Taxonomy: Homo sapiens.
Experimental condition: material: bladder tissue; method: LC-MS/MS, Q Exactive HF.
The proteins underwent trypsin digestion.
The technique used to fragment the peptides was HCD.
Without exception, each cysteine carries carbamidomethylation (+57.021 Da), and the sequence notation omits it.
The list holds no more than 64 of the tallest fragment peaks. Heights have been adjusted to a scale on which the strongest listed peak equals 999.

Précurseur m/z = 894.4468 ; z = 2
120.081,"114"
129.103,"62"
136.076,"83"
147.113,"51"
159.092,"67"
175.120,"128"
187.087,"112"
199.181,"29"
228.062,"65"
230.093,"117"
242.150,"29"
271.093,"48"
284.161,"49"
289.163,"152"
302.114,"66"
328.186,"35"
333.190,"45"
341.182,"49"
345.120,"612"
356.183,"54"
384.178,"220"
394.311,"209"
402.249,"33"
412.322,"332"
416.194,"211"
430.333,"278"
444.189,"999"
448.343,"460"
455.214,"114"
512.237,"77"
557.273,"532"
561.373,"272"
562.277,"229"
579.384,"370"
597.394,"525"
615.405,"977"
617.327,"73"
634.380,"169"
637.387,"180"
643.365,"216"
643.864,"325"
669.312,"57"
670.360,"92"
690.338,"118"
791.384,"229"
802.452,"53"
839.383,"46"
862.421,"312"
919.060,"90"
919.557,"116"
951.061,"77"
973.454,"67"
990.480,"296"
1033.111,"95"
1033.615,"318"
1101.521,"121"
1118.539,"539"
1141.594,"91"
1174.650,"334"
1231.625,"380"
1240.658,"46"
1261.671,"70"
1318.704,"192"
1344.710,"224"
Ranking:
1. (+43.01)-WDVLIQQATQCLNR (high, 99%)
PTMs: carbamylation on the N-terminus
Chemical formula: C76H122N24O24S
Observed mass: 1786.879 Da
Order taken from the database: none
Fragment ions: 159.092 (Imm-W), 175.120 (y1), 230.093 (b1), 242.150 (int IQ), 289.163 (y2), 328.186 (int DVL), 345.120 (b2), 402.249 (y3), 416.194 (a3), 444.189 (b3), 557.273 (b4), 562.277 (y4), 670.360 (b5), 690.338 (y5), 791.384 (y6), 862.421 (y7), 973.454 (y8-NH3), 990.480 (y8), 1101.521 (y9-NH3), 1118.539 (y9), 1231.625 (y10), 1344.710 (y11)